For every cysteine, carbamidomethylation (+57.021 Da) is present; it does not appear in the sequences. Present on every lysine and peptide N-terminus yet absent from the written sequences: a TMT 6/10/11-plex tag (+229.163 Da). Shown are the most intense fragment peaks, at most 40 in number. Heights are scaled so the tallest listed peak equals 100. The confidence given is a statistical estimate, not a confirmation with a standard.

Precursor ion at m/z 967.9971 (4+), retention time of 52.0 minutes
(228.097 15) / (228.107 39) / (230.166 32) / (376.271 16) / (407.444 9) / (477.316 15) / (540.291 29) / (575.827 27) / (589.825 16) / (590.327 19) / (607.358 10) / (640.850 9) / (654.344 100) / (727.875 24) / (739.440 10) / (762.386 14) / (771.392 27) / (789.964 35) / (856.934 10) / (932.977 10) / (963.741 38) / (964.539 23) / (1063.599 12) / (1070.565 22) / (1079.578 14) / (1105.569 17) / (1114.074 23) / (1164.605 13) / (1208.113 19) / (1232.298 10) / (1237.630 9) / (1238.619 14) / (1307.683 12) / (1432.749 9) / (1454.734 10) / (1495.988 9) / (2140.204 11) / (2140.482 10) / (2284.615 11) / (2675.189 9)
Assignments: 230.166 = whole tag, 376.271 = y1, 477.316 = y2, 540.291 = b6++, 589.825 = b7++, 590.327 = b7++ isotope, 654.344 = b8++, 727.875 = b9++, 739.440 = y10++, 762.386 = b10-H2O++, 771.392 = b10++, 789.964 = y11++, 963.741 = p-NH3++++, 964.539 = y7, 1063.599 = y8, 1070.565 = y17++, 1079.578 = b6, 1105.569 = y18-NH3++, 1114.074 = y18++, 1164.605 = y19++, 1208.113 = y20++, 1307.683 = b8, 1454.734 = b9
Ranking:
  TKSCSGVEFSTSGSSNTDTGKVSGTLETK (confidence 0.90)
Modifications: only the fixed ones; Error: -15.2 ppm; Cleavages seen: 13 of 28; Observed mass: 3867.959 Da

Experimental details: Sample: Mus musculus. Recorded for this sample: run type: fraction series; material: striatum; mixed conditions: vehicle + L-dopa and sitagliptin + L-dopa; fraction: fraction 05. Proteins were cut into peptides with trypsin. Run on Orbitrap Exploris 240, fragmented with HCD.